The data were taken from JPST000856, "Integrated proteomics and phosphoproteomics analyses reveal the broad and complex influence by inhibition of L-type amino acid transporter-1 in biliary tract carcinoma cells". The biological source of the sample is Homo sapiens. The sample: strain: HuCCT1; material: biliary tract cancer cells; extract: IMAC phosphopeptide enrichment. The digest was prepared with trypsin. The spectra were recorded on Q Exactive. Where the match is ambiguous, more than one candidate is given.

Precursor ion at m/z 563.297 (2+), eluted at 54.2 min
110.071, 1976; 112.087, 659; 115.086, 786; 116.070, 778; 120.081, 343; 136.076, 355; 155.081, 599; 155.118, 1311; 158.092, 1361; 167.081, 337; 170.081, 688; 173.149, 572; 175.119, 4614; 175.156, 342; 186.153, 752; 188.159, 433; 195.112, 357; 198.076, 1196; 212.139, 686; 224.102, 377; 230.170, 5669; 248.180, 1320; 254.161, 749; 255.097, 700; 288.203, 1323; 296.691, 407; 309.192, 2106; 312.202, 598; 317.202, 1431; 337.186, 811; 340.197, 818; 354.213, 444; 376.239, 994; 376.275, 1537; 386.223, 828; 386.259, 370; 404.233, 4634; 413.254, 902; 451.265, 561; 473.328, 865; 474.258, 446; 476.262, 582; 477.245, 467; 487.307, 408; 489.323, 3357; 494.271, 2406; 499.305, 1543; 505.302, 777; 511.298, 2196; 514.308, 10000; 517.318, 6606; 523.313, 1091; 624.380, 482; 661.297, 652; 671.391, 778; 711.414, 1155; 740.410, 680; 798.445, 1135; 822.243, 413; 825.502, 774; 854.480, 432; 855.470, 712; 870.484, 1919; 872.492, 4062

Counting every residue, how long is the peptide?
Its length is 8 residues.

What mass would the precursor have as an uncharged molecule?
Applying (m/z − 1.00728) × 2 yields 1124.579 Da.

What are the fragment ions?
y1 = 175.119 | y2 = 288.203 | b1 = 317.202 | b2 = 404.233 | b3 = 517.318 | b5 = 671.391 | y1-NH3 = 158.092 | y5-H3PO4 = 511.298 | y6-H3PO4 = 624.380 | y7-H3PO4 = 711.414 | b2-H2O = 386.223 | b3-H2O = 499.305 | b6-H3PO4 = 740.410 | a2 = 376.239 | a3 = 489.323 | parent-H3PO4(2+) = 514.308 | internal-PG = 155.081 | immonium R-NH3 = 112.087 | intact tag = 230.170

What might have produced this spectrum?
[TMT6plex]-SSLPGS[Phospho]LR
Assignment confidence: 99%

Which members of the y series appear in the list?
y1 and y2.

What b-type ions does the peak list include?
b1, b2, b3 and b5.